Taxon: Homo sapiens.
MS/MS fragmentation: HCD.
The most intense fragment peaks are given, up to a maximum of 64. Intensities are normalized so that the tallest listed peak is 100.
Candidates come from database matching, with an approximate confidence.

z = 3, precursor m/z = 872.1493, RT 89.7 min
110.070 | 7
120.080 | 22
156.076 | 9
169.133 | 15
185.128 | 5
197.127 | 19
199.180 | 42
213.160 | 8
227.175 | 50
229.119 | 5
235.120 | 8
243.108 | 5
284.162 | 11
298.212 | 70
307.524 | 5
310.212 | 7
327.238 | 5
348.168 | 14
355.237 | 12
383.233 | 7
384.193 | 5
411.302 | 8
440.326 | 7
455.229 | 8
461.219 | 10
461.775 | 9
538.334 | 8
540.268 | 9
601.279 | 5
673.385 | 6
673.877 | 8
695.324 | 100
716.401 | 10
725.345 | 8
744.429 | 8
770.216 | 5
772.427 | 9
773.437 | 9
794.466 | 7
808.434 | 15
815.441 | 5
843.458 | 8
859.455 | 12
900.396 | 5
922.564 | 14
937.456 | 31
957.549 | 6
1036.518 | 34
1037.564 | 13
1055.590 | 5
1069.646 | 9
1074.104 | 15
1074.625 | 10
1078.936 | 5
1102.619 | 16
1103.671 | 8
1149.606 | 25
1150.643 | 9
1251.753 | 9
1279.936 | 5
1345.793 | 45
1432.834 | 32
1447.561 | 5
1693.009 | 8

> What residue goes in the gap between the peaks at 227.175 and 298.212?
The interval measures 71.037 and matches alanine (A), residue mass 71.037.

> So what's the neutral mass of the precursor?
Subtract 1.00728 from the m/z and multiply the result by 3: 2613.426 Da.

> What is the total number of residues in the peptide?
Residues: 25.

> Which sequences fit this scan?
IIALGPTGAQFLSPVIVEIPHFASH
Confidence: confident

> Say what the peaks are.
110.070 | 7 [H immonium]
120.080 | 22 [F immonium]
156.076 | 9 [y1+]
169.133 | 15 [internal PV-CO]
185.128 | 5 [internal IA]
197.127 | 19 [internal PV]
199.180 | 42 [a2+]
213.160 | 8 [internal VI]
227.175 | 50 [b2+]
229.119 | 5 [internal VE]
235.120 | 8 [internal PH]
243.108 | 5 [y2+]
284.162 | 11 [internal SPV]
298.212 | 70 [b3+]
307.524 | 5 [none]
310.212 | 7 [internal PVI]
327.238 | 5 [none]
348.168 | 14 [y6++]
355.237 | 12 [none]
383.233 | 7 [none]
384.193 | 5 [none]
411.302 | 8 [b4+]
440.326 | 7 [none]
455.229 | 8 [none]
461.219 | 10 [y4+]
461.775 | 9 [none]
538.334 | 8 [none]
540.268 | 9 [none]
601.279 | 5 [none]
673.385 | 6 [none]
673.877 | 8 [none]
695.324 | 100 [y6+]
716.401 | 10 [none]
725.345 | 8 [none]
744.429 | 8 [none]
770.216 | 5 [none]
772.427 | 9 [none]
773.437 | 9 [none]
794.466 | 7 [b9+]
808.434 | 15 [none]
815.441 | 5 [none]
843.458 | 8 [none]
859.455 | 12 [none]
900.396 | 5 [none]
922.564 | 14 [none]
937.456 | 31 [y8+]
957.549 | 6 [none]
1036.518 | 34 [y9+]
1037.564 | 13 [none]
1055.590 | 5 [none]
1069.646 | 9 [none]
1074.104 | 15 [none]
1074.625 | 10 [none]
1078.936 | 5 [none]
1102.619 | 16 [none]
1103.671 | 8 [none]
1149.606 | 25 [y10+]
1150.643 | 9 [none]
1251.753 | 9 [none]
1279.936 | 5 [none]
1345.793 | 45 [none]
1432.834 | 32 [none]
1447.561 | 5 [none]
1693.009 | 8 [none]

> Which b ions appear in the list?
b2, b3, b4 and b9.